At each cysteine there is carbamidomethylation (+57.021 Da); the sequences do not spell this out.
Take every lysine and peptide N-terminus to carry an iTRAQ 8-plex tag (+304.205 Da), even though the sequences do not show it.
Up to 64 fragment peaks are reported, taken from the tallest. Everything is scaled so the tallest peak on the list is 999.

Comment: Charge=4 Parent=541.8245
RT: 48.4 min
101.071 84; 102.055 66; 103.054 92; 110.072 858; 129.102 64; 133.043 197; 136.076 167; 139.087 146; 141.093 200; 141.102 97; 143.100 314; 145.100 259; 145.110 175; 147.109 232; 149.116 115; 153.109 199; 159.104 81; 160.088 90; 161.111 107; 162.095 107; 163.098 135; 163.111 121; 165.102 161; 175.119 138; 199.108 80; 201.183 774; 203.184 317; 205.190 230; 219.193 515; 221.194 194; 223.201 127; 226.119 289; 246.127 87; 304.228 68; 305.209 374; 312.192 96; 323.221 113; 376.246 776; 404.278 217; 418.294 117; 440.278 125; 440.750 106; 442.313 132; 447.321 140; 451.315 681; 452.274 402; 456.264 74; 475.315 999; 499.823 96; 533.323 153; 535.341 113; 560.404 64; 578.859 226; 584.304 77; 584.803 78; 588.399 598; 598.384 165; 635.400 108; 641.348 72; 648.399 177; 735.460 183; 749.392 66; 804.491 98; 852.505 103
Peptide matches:
#1 AVIFCLSADKK (almost certain, 99%)
Modifications: only the fixed ones
Theoretical neutral mass: 2163.2854 Da
Matched intensity: 34%
Cleavages seen: 10 of 10
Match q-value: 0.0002
Protein: Destrin (DSTN, P60981)
Location: 35-45
Organism: Homo sapiens
Order not shown by the fragments: none
Fragment ions: 451.315 y1, 442.313 y2²⁺, 499.823 y3²⁺, 535.341 y4²⁺, 578.859 y5²⁺, 635.400 y6²⁺, 376.246 b1, 475.315 b2, 588.399 b3, 735.460 b4, 447.321 a2, 560.404 a3, 133.043 imm. C(cam), 305.209 cleaved tag

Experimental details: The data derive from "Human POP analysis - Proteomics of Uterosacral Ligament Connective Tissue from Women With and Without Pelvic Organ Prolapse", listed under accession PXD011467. Source species: Homo sapiens. Sample details: material: uterosacral ligament connective tissue. Proteins were proteolysed with trypsin. Data acquired on Q Exactive.